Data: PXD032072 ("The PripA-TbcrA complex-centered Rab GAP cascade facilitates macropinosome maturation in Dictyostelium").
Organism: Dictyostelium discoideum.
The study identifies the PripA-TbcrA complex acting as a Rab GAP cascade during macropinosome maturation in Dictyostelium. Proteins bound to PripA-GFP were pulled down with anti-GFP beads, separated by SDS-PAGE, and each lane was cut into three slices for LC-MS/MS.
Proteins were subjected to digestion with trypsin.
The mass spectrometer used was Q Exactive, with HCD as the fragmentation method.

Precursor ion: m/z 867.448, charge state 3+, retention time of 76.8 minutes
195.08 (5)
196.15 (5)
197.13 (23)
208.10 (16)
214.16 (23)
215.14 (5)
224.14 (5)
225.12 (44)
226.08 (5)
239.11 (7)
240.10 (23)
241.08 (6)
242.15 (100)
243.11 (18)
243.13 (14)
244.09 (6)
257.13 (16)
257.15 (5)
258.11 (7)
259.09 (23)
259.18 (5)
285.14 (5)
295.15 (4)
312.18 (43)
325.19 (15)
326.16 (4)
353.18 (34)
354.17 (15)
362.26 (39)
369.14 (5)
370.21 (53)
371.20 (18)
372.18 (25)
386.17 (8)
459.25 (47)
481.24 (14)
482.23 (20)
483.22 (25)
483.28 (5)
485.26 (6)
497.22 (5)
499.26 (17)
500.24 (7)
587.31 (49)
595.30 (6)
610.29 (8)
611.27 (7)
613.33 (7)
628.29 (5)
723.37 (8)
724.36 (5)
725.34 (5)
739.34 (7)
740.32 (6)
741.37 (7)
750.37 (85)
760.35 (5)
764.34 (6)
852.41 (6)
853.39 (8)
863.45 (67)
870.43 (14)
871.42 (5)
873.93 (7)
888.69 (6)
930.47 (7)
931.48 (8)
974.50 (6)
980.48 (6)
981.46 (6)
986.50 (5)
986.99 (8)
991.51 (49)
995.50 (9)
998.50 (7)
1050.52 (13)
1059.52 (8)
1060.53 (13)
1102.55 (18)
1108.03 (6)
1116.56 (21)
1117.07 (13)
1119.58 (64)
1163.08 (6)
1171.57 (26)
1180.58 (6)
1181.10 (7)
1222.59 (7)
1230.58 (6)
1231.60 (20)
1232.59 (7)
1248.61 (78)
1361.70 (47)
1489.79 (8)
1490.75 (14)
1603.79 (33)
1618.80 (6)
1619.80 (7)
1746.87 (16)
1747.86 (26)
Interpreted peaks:
mz,ion
312.18,y2 +HR
459.25,y3 +F
587.31,y4 +Q
750.37,y5 +Y
863.45,y6 +L
991.51,y7 +Q
1119.58,y8 +Q
1248.61,y9 +E
1361.70,y10 +L
1603.79,y12 +NQ
1746.87,y13 +E[Methyl]
873.93,y13²⁺
1059.52,y16²⁺ +EEL
242.15,b2 +IQ
370.21,b3 +Q
741.37,b6 +IEE
295.15,y2-NH3
1102.55,y8-NH3
1050.52,y16-H2O²⁺
1171.57,y18-NH3²⁺
224.14,b2-H2O
225.12,b2-NH3
353.18,b3-NH3
723.37,b6-H2O
1222.59,b10-NH3
214.16,a2
215.14,internal IE-CO
241.08,internal EE-H2O
243.11,internal NQ
243.13,internal IE
257.13,internal QQ
257.15,internal LE[Methyl]
259.09,internal EE
285.14,internal FH
354.17,internal IEE-H2O
371.20,internal QIE
372.18,internal IEE
386.17,internal E[Methyl]NQ
499.26,internal QQIE
Match: IQQIEELE[Methyl]NQLEQQLYQFHR (confidence 90%)
Modified residues: methylation on E8
Molecular formula: C115H178N32O37
Calculated monoisotopic mass: 2599.3031 Da
Explained intensity: 66%
Bonds covered: 15 of 19
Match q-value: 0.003
From protein: PH domain-containing protein DDB_G0275795 (DDB_G0275795, Q1ZXL0)
Taxon: Dictyostelium discoideum
Measured neutral mass: 2599.322 Da
Order taken from the database: I1-Q2, N9-Q10, H19-R20